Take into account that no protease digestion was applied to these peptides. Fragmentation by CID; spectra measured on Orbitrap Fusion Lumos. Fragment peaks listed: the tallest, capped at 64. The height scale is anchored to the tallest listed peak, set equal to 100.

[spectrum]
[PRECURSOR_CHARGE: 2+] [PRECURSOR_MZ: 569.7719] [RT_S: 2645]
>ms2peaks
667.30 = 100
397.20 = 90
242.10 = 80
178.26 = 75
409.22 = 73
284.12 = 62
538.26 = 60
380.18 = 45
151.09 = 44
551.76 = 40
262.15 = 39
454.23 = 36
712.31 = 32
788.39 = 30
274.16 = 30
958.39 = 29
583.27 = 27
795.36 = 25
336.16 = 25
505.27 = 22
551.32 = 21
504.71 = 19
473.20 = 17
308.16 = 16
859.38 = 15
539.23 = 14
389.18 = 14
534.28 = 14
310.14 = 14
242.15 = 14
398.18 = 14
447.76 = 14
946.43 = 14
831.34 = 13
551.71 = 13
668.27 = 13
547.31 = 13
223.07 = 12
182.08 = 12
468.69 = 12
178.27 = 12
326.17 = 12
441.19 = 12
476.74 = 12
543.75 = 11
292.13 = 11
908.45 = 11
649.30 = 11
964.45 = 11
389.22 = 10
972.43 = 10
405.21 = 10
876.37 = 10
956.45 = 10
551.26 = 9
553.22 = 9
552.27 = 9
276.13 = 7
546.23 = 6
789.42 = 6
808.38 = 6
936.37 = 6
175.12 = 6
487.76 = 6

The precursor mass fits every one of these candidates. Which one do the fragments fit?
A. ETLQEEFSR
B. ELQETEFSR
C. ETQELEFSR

A = ETLQEEFSR.

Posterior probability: 99%
Fragment matches:
* 175.12 = y1
* 262.15 = y2
* 409.22 = y3
* 538.26 = y4
* 667.30 = y5
* 795.36 = y6
* 398.18 = y6^2+
* 908.45 = y7
* 649.30 = y5-H2O
* 389.18 = y6-H2O^2+
* 326.17 = b3-H2O
* 454.23 = b4-H2O
* 583.27 = b5-H2O
* 712.31 = b6-H2O
* 859.38 = b7-H2O